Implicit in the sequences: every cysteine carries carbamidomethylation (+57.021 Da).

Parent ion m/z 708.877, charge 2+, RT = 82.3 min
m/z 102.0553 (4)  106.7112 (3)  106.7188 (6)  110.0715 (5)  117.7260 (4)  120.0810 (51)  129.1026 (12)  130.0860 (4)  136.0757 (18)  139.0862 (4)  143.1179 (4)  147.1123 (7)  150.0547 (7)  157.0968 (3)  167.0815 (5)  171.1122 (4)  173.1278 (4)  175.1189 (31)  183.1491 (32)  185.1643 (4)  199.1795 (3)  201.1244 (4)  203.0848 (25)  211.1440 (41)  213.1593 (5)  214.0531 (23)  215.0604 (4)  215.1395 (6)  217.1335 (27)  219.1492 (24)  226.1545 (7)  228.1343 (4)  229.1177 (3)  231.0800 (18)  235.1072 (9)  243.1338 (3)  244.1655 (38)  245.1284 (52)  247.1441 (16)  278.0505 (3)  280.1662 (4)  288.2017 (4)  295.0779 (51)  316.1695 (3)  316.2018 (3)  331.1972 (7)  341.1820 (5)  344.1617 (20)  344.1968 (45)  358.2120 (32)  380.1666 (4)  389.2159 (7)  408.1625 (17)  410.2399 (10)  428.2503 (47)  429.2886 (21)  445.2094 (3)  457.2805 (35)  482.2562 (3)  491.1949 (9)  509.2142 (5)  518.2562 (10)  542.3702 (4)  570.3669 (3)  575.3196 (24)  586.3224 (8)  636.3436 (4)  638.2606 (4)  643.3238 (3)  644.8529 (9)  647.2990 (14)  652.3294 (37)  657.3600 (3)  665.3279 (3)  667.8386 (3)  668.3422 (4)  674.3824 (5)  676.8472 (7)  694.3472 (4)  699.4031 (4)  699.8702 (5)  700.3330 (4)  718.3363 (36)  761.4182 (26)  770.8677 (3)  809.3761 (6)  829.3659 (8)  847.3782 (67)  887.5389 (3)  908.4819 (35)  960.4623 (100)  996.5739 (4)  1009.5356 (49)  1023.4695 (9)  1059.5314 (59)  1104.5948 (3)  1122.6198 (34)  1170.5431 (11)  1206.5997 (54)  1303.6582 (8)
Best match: LPFVIEAEEVDR [90%]
Formula: C64H101N15O21 | Bond coverage: 10 of 11 | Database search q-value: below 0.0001 | Precursor neutral mass: 1415.739 Da | Stretches of unproven order: V10-D11
Identified fragments: imm(E) 102.0553, imm(F) 120.0810, y1 175.1189, a2 183.1491, int VI-CO 185.1643, int EV-CO 201.1244, b2 211.1440, int VI 213.1593, int IE-CO 215.1395, int PF-CO 217.1335, int FV-CO 219.1492, int EV 229.1177, int IE 243.1338, int PF 245.1284, int FV 247.1441, int PFV 344.1968, b3 358.2120, y3 389.2159, a4 429.2886, b4 457.2805, y4 518.2562, a5 542.3702, b5 570.3669, int PFVIE 586.3224, y11-H2O 2+ 643.3238, y5 647.2990, y11 2+ 652.3294, int PFVIEA 657.3600, b6 699.4031, p-H2O 2+ 699.8702, y6 718.3363, y7-H2O 829.3659, y7 847.3782, y8 960.4623, y9 1059.5314, y10 1206.5997, y11 1303.6582
Further peaks fit a co-eluting peptide: M[Oxidation]M[Oxidation]LTFSVFPSPK, charge 2, m/z 708.85; its peaks: y1 147.1123, y2 244.1655, b2 295.0779, y3 331.1972, b3 408.1625, y4 428.2503, y5 575.3196, y6 674.3824, y7 761.4182, y8 908.4819, y9 1009.5356, y10 1122.6198

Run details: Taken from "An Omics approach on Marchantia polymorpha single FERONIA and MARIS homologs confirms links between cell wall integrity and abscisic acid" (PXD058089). Source species: Marchantia polymorpha. Conditions of this sample: run type: fraction series; material: thallus with rhizoids; pooled conditions: Tak-1, Tak-2, Mpfer-1, Mpmri-1; extract: strong cation exchange fractionation; fraction: SCX fraction 8. Digestion protease: trypsin. Recorded with HCD fragmentation (instrument: Q Exactive Plus).